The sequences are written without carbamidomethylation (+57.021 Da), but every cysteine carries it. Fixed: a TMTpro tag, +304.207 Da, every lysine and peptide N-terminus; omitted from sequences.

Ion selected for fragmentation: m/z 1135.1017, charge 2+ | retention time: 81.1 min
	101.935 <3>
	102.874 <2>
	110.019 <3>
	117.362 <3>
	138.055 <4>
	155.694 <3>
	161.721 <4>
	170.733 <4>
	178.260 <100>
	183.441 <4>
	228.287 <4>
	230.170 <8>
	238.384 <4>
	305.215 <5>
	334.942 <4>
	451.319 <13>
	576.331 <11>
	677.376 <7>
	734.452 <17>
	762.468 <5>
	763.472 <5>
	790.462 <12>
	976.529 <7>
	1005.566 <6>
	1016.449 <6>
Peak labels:
| m/z | ion |
|---|---|
| 451.319 | y1 +K |
| 734.452 | y3 +PW |
| 1005.566 | y6 +PSS |
| 576.331 | b3 +GVD |
| 677.376 | b4 +T |
| 790.462 | b5 +L |
| 762.468 | a5 |
| 305.215 | cleaved tag |
Sequence: GVDTLWQCPSSPWK
Match probability: 0.99
Molecular formula: C91[13C]14H159N21[15N]4O28S; Calculated monoisotopic mass: 2268.1858 Da; Error: +1.3 ppm; Matched intensity: 31%; Cleavages seen: 6 of 13; From protein: Scavenger receptor cysteine-rich type 1 protein M130 (Cd163, Q2VLH6); Position in protein: 898-911; Organism: Mus musculus; Order taken from the database: G1-D3, W6-C8, P9-S11, P12-W13

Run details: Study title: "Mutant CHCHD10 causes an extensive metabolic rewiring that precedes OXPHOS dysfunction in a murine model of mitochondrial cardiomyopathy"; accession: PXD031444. Sample source (organism): Mus musculus. The study asks how mutant CHCHD10 drives metabolic rewiring and the mitochondrial integrated stress response in the heart before bioenergetic failure. Heart tissue from CHCHD10 knock-in mutant mice and wild-type controls was profiled by proteomics. Experimental condition: material: heart. Enzyme used for proteolysis: trypsin. MS instrument: Orbitrap Fusion Lumos | fragmentation: HCD.